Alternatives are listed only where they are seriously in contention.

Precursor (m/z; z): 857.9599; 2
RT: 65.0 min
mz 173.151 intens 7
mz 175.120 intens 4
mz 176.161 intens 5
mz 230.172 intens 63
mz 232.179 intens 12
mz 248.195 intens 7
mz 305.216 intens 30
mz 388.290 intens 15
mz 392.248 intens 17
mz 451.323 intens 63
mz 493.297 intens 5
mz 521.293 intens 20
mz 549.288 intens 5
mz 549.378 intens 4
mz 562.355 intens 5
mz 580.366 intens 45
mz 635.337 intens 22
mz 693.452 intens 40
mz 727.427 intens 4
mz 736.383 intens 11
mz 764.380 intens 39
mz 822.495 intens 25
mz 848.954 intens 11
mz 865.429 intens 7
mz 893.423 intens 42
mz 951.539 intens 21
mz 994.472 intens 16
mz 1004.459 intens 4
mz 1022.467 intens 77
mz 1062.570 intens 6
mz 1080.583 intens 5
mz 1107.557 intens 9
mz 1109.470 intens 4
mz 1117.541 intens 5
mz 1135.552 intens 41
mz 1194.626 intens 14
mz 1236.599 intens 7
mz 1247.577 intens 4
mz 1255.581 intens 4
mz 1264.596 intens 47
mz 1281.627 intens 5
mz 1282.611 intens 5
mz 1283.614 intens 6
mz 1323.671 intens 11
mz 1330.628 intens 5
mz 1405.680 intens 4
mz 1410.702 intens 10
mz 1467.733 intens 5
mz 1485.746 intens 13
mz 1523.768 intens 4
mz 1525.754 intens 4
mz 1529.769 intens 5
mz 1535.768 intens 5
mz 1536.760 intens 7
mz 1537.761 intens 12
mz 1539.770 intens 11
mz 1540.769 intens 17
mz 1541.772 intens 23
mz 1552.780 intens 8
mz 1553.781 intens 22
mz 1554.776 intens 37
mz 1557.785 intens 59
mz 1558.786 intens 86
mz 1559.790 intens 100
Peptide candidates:
1) [+304.2071]-SENEEELEK[+304.2071]	99%
Formula: C60[13C]14H121N13[15N]4O28
Precursor error: +7.8 ppm
Matched intensity: 53%
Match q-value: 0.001
Taxon: Mus musculus
Measured neutral mass: 1713.905 Da
Stretches of unproven order: none
Assignments: cleaved tag at 305.216; b1 at 392.248; y1 at 451.323; a2 at 493.297; b2 at 521.293; y2-H2O at 562.355; y2 at 580.366; b3 at 635.337; y3 at 693.452; a4 at 736.383; b4 at 764.380; y4 at 822.495; parent-H2O^2 at 848.954; a5 at 865.429; b5 at 893.423; y5 at 951.539; a6 at 994.472; b6-H2O at 1004.459; b6 at 1022.467; y6-H2O at 1062.570; y6 at 1080.583; a7 at 1107.557; b7-H2O at 1117.541; b7 at 1135.552; y7 at 1194.626; a8 at 1236.599; b8-NH3 at 1247.577; b8 at 1264.596; y8 at 1323.671

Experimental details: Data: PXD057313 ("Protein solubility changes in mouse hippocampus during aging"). Species of origin: Mus musculus. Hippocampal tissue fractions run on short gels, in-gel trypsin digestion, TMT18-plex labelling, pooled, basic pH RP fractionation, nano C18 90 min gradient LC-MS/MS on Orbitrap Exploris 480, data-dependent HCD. Recorded for this sample: run type: fraction series; material: hippocampus; fraction: 13. Protease: trypsin. The instrument was Orbitrap Exploris 480, and the fragmentation method was HCD.